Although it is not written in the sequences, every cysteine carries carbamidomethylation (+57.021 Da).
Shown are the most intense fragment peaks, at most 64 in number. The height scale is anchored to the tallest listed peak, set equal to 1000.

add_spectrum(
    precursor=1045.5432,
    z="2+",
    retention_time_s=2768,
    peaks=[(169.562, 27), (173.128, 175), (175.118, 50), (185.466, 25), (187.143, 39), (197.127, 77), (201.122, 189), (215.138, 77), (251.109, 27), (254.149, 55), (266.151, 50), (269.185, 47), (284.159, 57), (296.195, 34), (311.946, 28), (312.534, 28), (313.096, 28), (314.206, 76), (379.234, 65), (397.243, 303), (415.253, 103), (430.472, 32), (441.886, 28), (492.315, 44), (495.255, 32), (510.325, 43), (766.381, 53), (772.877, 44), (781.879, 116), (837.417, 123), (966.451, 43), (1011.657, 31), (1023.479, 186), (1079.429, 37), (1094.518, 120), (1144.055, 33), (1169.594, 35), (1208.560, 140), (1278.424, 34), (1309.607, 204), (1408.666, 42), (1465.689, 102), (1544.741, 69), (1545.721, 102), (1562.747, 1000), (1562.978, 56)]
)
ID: SILTLPGVTNAGEASSGFNVR (0.99)
Modified residues: none | Elemental formula: C90H148N26O31 | Backbone bonds with an ion: 14 of 20 | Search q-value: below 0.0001 | Protein match: TonB-dependent receptor, plug (Fjoh_0150, A5FNN2) | Residues: 231-251 | Taxon: Flavobacterium johnsoniae | Neutral mass: 2089.072 Da | Order not shown by the fragments: S1-I2, S15-V20
Fragment ions: y1 at 175.12; y7 at 766.38; y8 at 837.42; y9 at 966.45; y10 at 1023.48; y11 at 1094.52; y12 at 1208.56; y13 at 1309.61; y14 at 1408.67; y15 at 1465.69; y16 at 1562.75; y16(2+) at 781.88; b2 at 201.12; b3 at 314.21; b4 at 415.25; y16-H2O at 1544.74; y16-NH3 at 1545.72; y16-H2O(2+) at 772.88; b3-H2O at 296.20; b4-H2O at 397.24; b5-H2O at 510.33; a2 at 173.13; LT-CO internal at 187.14; LT-H2O internal at 197.13; LT internal at 215.14; PGV internal at 254.15

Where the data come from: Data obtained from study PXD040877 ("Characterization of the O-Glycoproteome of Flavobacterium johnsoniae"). The sample analysed here came from Flavobacterium johnsoniae UW101. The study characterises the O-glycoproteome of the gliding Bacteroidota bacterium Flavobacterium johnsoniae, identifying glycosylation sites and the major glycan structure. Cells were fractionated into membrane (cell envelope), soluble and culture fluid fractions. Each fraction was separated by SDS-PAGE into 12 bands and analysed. Sample details: strain: UW101; extract: SDS-PAGE gel bands, trypsin digest. The proteins underwent trypsin digestion. The instrument was Orbitrap Fusion Lumos.